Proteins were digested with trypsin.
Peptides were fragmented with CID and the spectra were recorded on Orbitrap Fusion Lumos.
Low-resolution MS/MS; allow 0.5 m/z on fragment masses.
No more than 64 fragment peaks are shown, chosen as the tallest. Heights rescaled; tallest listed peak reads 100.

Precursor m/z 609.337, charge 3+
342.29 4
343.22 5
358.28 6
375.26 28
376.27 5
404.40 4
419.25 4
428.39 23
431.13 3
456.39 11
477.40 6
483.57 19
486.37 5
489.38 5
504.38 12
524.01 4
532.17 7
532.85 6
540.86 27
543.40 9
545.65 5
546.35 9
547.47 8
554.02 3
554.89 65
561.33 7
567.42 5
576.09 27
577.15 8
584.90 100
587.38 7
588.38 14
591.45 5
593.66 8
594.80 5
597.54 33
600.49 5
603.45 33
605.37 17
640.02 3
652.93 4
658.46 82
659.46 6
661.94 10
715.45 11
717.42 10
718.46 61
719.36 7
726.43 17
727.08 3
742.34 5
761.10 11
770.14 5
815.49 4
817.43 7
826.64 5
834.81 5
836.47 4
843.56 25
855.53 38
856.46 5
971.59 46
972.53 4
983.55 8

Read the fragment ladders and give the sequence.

The precursor appears at m/z 609.337 with charge 3+; its neutral mass is 1824.989 Da.

In the y series, reading runs from the C-terminus and begins at water plus a proton (19.018):
y? 375.26: +356.24 = a gap, left open
y? 504.38: +129.12 = E
y? 605.37: +100.99 = T
y? 718.46: +113.09 = L/I
y? 855.53: +137.07 = H
y? 983.55: +128.02 = Q
From the last y ion up to MH+: 842.45 = a gap, left open

For the b series, read from the N-terminus and start from a proton (1.007):
b1 343.22: +342.21 = L/I with the terminal +229.16
b2 456.39: +113.17 = L/I
b3 543.40: +87.01 = S
b4 658.46: +115.06 = D
b5 715.45: +56.99 = G
b6 843.56: +128.11 = Q
b7 971.59: +128.03 = Q

Together the steps give (+229.16)-LLSDGQQHLTE<gap 356.24>, with each open stretch written as its mass. Read L as L or I.

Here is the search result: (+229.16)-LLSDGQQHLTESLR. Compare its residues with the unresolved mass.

Gap 356.24 -> SLR (356.217)
The peptide's calculated mass is 1824.990 Da.

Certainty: confident, 99%
Fragment annotation: 375.26 [y3] | 504.38 [y4] | 605.37 [y5] | 718.46 [y6] | 855.53 [y7] | 983.55 [y8] | 584.90 [y10 2+] | 343.22 [b1] | 456.39 [b2] | 543.40 [b3] | 658.46 [b4] | 715.45 [b5] | 843.56 [b6] | 971.59 [b7] | 554.89 [b8 2+] | 661.94 [b10 2+] | 726.43 [b11 2+] | 770.14 [b12 2+] | 587.38 [y5-H2O] | 588.38 [y5-NH3] | 576.09 [y10-H2O 2+] | 717.42 [b11-H2O 2+] | 761.10 [b12-H2O 2+] | 428.39 [a2 or y7 2+] | 603.45 [precursor-H2O 3+] | 376.27 [y3 isotope] | 659.46 [b4 isotope] | 719.36 [y6 isotope] | 856.46 [y7 isotope] | 972.53 [b7 isotope]